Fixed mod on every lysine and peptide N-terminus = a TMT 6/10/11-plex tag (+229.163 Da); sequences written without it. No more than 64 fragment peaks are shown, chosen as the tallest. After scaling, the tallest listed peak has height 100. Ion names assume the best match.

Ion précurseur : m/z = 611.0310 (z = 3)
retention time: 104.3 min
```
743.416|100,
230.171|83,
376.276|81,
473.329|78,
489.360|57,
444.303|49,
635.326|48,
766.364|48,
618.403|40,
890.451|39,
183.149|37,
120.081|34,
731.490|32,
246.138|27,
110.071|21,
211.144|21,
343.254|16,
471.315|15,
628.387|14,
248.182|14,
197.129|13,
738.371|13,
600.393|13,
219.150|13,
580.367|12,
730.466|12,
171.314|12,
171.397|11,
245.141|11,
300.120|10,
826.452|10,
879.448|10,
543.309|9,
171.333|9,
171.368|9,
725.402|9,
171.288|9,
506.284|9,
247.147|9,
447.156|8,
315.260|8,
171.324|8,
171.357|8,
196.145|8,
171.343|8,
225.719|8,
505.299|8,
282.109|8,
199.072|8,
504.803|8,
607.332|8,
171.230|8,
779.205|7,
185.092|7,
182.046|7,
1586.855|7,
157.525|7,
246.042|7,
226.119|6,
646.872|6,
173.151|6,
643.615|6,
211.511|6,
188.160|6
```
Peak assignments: y1 at 376.28; y2 at 489.36; y3 at 618.40; y4 at 731.49; y6++ at 471.32; b1 at 343.25; b2 at 444.30; b4 at 628.39; b5 at 743.42; b6 at 890.45; y3-H2O at 600.39; b5-H2O at 725.40; b6-CH4SO at 826.45; a1 at 315.26; internal-PSD-H2O at 282.11; internal-PSD at 300.12; internal-PSDM(+15.99) at 447.16; whole tag at 230.17
ID: LTPSDM(+15.99)PLLELK - 90%
PTMs: oxidation on M6
Elemental formula: C77[13C]8H145N15[15N]2O24S
Precursor error: +7.3 ppm
Cleavages seen: 9 of 11
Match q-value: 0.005
Protein match: Activating signal cointegrator 1 complex subunit 2 (ASCC2, Q9H1I8)
Location: 232-243
Measured neutral mass: 1830.071 Da
Residues whose order the peaks leave open: P3-S4, P7-L8

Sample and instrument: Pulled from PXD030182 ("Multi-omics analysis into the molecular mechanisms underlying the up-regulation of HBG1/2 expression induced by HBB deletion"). Taxon: Homo sapiens. The study asks how homozygous knockout of HBB in the human erythroid progenitor cell line HUDEP2 leads to up-regulation of HBG1/2 (fetal globin). Wild-type and HBB-knockout cells (three biological replicates each) were compared by ATAC-seq, RNA-seq, TMT-labelled proteomics and TiO2-enriched phosphoproteomics. Sample conditions: strain: HUDEP2; material: cells; mixed conditions: wild type and HBB knockout. enzyme=trypsin. Which instrument and fragmentation? LTQ Orbitrap and HCD.